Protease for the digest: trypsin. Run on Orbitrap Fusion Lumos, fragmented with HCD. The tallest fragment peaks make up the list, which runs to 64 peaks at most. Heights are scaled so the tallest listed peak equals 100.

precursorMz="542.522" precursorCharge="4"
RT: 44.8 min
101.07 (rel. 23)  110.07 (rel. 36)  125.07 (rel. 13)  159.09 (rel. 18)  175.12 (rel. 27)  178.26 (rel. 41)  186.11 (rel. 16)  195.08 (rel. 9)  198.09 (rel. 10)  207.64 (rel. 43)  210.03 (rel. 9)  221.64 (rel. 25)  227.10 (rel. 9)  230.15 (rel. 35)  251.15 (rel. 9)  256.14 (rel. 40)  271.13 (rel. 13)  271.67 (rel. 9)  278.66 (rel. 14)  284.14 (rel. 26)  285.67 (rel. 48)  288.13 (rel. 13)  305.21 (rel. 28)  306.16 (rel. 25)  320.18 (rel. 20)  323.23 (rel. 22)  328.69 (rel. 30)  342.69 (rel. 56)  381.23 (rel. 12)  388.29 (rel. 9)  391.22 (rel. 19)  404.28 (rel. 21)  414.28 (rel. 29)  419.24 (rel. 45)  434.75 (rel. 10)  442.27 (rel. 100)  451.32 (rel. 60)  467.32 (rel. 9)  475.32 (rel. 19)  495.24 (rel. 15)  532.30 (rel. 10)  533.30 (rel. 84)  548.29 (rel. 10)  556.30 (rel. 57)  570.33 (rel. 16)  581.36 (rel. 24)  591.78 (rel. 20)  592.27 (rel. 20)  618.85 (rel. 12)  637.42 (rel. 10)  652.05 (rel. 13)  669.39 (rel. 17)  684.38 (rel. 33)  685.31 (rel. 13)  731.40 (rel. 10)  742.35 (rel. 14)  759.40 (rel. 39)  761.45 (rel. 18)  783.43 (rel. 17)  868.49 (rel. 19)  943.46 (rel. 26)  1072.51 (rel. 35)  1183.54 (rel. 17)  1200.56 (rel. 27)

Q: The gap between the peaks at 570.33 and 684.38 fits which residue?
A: The observed gap, 114.05, agrees with the residue mass of asparagine (N), 114.04.

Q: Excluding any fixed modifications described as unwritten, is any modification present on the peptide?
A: Yes, record a TMTpro tag on the N-terminus and carbamidomethylation on C8.

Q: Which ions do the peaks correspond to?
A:
* 175.12 = y1 +R
* 306.16 = y2 +M
* 419.24 = y3 +L
* 556.30 = y4 +H
* 278.66 = y4(2+)
* 669.39 = y5 +L
* 783.43 = y6 +N
* 943.46 = y7 +C(cam)
* 1072.51 = y8 +E
* 1200.56 = y9 +Q
* 742.35 = y11(2+) +PW
* 495.24 = y11(3+)
* 442.27 = b1 +(tmtpro)-H
* 221.64 = b1(2+)
* 570.33 = b2 +Q
* 285.67 = b2(2+)
* 684.38 = b3 +N
* 342.69 = b3(2+)
* 391.22 = b4(2+) +P
* 548.29 = b6(2+) +WQ
* 1183.54 = y9-17
* 591.78 = y9-18(2+)
* 592.27 = y9-17(2+)
* 685.31 = y10-17(2+)
* 414.28 = a1
* 251.15 = LH internal
* 256.14 = PW-28 internal
* 284.14 = PW internal
* 101.07 = immonium Q
* 110.07 = immonium H
* 159.09 = immonium W
* 305.21 = cleaved tag

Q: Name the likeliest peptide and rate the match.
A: (tmtpro)-HQNPWQEC(cam)NLHLMR
Confidence: secure

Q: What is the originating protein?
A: Lipoyl amidotransferase LIPT1, mitochondrial (Lipt1, Q8VCM4), residues 77 to 90.